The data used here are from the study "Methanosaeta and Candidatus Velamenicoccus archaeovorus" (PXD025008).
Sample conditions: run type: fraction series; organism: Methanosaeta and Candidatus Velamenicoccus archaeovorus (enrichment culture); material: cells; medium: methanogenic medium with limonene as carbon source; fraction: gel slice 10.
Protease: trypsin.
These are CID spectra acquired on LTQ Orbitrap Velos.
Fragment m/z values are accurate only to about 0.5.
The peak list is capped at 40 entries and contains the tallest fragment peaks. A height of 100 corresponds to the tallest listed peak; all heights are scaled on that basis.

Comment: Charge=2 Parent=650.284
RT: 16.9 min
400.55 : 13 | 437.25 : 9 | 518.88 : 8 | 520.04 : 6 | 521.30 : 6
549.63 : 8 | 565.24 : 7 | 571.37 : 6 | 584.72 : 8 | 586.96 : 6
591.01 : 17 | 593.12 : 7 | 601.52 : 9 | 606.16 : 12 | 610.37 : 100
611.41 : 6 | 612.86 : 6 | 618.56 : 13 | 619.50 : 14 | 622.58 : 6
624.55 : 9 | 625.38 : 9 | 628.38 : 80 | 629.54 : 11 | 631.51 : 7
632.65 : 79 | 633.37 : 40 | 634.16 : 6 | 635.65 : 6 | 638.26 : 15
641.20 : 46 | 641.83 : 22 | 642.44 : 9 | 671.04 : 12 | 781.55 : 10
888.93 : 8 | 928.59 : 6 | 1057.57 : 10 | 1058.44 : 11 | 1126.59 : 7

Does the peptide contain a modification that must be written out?
Yes, the peptide has oxidation on M4.

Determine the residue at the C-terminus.
Arginine, i.e. R.

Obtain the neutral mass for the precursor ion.
Take the m/z, subtract 1.00728, multiply what remains by 2, and you get 1298.553 Da.

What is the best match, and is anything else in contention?
NQEM[Oxidation]SEQYVR [0.99]

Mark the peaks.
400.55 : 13 ? | 437.25 : 9 y3 | 518.88 : 8 ? | 520.04 : 6 ? | 521.30 : 6 ?
549.63 : 8 ? | 565.24 : 7 y4 | 571.37 : 6 ? | 584.72 : 8 ? | 586.96 : 6 ?
591.01 : 17 ? | 593.12 : 7 ? | 601.52 : 9 ? | 606.16 : 12 b5 | 610.37 : 100 ?
611.41 : 6 ? | 612.86 : 6 ? | 618.56 : 13 ? | 619.50 : 14 ? | 622.58 : 6 ?
624.55 : 9 ? | 625.38 : 9 ? | 628.38 : 80 ? | 629.54 : 11 ? | 631.51 : 7 ?
632.65 : 79 ? | 633.37 : 40 ? | 634.16 : 6 ? | 635.65 : 6 ? | 638.26 : 15 ?
641.20 : 46 parent-H2O 2+ | 641.83 : 22 ? | 642.44 : 9 ? | 671.04 : 12 ? | 781.55 : 10 y6
888.93 : 8 ? | 928.59 : 6 y7 | 1057.57 : 10 y8 | 1058.44 : 11 ? | 1126.59 : 7 ?

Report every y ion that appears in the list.
y3, y4, y6, y7 and y8.

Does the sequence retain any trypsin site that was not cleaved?
No, none.